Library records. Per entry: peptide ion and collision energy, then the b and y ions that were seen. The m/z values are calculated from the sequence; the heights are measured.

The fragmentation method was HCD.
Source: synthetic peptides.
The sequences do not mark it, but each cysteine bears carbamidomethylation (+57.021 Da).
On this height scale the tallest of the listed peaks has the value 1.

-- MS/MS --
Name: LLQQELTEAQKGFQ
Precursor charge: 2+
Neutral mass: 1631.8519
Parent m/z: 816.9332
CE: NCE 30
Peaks
[147.076, 1.00] = y1
[227.175, 0.41] = b2
[294.145, 0.19] = y2
[351.166, 0.09] = y3
[355.234, 0.39] = b3
[479.261, 0.68] = y4
[483.293, 0.18] = b4
[607.320, 0.27] = y5
[612.335, 0.30] = b5
[678.357, 0.55] = y6
[725.419, 0.08] = b6
[743.899, 0.12] = b13^2+
[807.400, 0.34] = y7
[908.447, 0.68] = y8
[1021.531, 0.39] = y9
[1150.574, 0.27] = y10
[1278.632, 0.19] = y11
[1486.790, 0.06] = b13

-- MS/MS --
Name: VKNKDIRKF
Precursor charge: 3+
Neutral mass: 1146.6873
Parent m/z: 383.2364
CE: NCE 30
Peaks
[166.086, 0.09] = y1
[228.171, 0.07] = b2
[282.187, 1.00] = y4^2+
[294.181, 0.04] = y2
[403.748, 0.11] = y6^2+
[450.282, 0.14] = y3
[460.769, 0.55] = y7^2+
[524.817, 0.89] = y8^2+
[563.366, 0.26] = y4
[585.336, 0.14] = b5
[678.393, 0.35] = y5
[806.488, 0.14] = y6
[920.531, 0.09] = y7

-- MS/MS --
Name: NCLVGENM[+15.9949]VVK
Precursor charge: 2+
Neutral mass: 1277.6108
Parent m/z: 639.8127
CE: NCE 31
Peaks
[147.113, 0.07] = y1
[246.181, 0.07] = y2
[275.081, 1.00] = b2
[345.250, 0.02] = y3
[388.165, 0.74] = b3
[487.233, 0.06] = b4
[492.285, 0.02] = y4
[606.328, 0.09] = y5
[735.371, 0.09] = y6
[792.392, 0.92] = y7
[891.460, 0.73] = y8
[1004.544, 0.40] = y9

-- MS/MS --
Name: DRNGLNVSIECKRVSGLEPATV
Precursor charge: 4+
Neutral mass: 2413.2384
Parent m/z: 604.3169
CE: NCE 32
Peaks
[118.086, 1.00] = y1
[219.134, 0.83] = y2
[335.667, 0.11] = b6^2+
[385.201, 0.17] = b7^2+
[387.224, 0.07] = y4
[428.717, 0.17] = b8^2+
[443.200, 0.09] = b4
[485.259, 0.03] = b9^2+
[549.781, 0.05] = b10^2+
[556.284, 0.19] = b5
[633.667, 0.06] = b17^3+
[670.327, 0.59] = b6
[676.681, 0.60] = b18^3+
[677.030, 0.58] = y19^3+
[709.032, 0.62] = b19^3+
[723.375, 0.20] = y13^2+
[732.711, 0.46] = b20^3+
[766.394, 0.14] = b21^3+
[767.078, 0.10] = y21^3+
[769.395, 0.17] = b7
[771.894, 0.05] = b13^2+
[821.428, 0.05] = b14^2+
[856.427, 0.16] = b8
[949.997, 0.09] = b17^2+
[1014.518, 0.53] = b18^2+
[1015.041, 0.44] = y19^2+
[1098.554, 0.09] = b10

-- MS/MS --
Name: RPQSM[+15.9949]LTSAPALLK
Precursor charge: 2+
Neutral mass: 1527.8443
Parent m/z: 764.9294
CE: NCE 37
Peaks
[147.113, 0.79] = y1
[254.161, 0.05] = b2
[260.197, 0.82] = y2
[373.281, 0.27] = y3
[415.713, 0.21] = b7^2+
[459.229, 0.11] = b8^2+
[494.748, 0.17] = b9^2+
[541.371, 0.34] = y5
[543.274, 0.17] = b10^2+
[578.793, 0.04] = b11^2+
[616.287, 0.08] = b5
[699.440, 0.06] = y7
[729.371, 0.12] = b6
[830.419, 0.11] = b7
[917.451, 0.17] = b8
[988.488, 1.00] = b9
[1156.578, 0.61] = b11
[1269.662, 0.28] = b12
[1382.746, 0.06] = b13

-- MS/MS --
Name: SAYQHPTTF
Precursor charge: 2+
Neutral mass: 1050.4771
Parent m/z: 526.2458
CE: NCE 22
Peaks
[159.076, 0.48] = b2
[166.086, 0.41] = y1
[267.134, 0.23] = y2
[322.140, 0.11] = b3
[393.182, 0.03] = b7^2+
[443.706, 0.14] = b8^2+
[447.211, 0.59] = y7^2+
[450.198, 0.04] = b4
[465.234, 0.18] = y4
[482.730, 0.11] = y8^2+
[587.257, 0.18] = b5
[602.293, 0.15] = y5
[684.310, 0.02] = b6
[730.352, 0.22] = y6
[785.358, 0.18] = b7
[886.405, 0.40] = b8
[893.415, 1.00] = y7
[964.452, 0.05] = y8

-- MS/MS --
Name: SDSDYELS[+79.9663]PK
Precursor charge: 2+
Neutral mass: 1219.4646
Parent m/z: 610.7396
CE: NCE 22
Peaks
[147.113, 0.01] = y1
[203.066, 0.71] = b2
[244.166, 0.10] = y2
[290.098, 0.14] = b3
[405.125, 0.19] = b4
[408.681, 0.01] = y6^2+
[411.164, 0.32] = y3
[509.710, 0.17] = y8^2+
[524.248, 0.15] = y4
[567.224, 0.03] = y9^2+
[568.189, 0.09] = b5
[653.291, 0.29] = y5
[697.231, 0.09] = b6
[810.315, 0.09] = b7
[816.354, 0.45] = y6
[931.381, 0.26] = y7
[1018.413, 1.00] = y8
[1133.440, 0.05] = y9

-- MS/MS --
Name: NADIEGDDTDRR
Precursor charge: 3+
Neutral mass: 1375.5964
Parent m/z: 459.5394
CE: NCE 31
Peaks
[166.114, 0.09] = y2^2+
[175.119, 0.14] = y1
[186.087, 0.17] = b2
[274.151, 0.18] = y4^2+
[301.114, 0.18] = b3
[331.220, 0.23] = y2
[331.664, 0.21] = y5^2+
[389.178, 0.03] = y6^2+
[414.198, 0.02] = b4
[417.689, 0.52] = y7^2+
[482.210, 0.92] = y8^2+
[538.752, 0.88] = y9^2+
[547.295, 0.03] = y4
[596.265, 1.00] = y10^2+
[631.784, 0.30] = y11^2+
[662.322, 0.02] = y5